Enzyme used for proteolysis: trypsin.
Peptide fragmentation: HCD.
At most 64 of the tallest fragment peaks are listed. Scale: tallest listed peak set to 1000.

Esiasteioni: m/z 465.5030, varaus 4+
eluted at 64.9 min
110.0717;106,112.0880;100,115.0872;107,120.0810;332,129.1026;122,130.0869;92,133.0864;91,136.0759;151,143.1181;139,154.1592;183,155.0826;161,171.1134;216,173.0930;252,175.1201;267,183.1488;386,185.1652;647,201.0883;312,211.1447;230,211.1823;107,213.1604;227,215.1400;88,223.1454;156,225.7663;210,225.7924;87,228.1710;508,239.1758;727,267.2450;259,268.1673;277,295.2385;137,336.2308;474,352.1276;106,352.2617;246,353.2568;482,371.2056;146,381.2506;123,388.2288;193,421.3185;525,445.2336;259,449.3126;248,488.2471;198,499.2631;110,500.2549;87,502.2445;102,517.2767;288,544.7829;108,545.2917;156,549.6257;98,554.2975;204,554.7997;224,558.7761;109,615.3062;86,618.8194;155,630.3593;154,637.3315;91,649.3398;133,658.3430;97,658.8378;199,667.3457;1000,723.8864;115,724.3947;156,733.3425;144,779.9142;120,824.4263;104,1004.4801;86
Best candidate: LVAEIPEGGVLLLENVR with a calcium ion in place of two protons (+37.947 Da) (unlocalised) (confidence 90%)
Observed mass: 1857.983 Da
Fragment assignments: Imm-R-NH3 112.0880, y(1)+ 175.1201, a(2)+ 185.1652, b(2)+ 213.1604, y(3)-NH3+ 371.2056, y(3)+ 388.2288, y(4)-H2O+ 499.2631, y(4)+ 517.2767, y(11)++ 618.8194, y(5)+ 630.3593, y(12)-H2O++ 658.3430, y(12)-NH3++ 658.8378, y(12)++ 667.3457, y(13)++ 723.8864, y(13)++ M+1 724.3947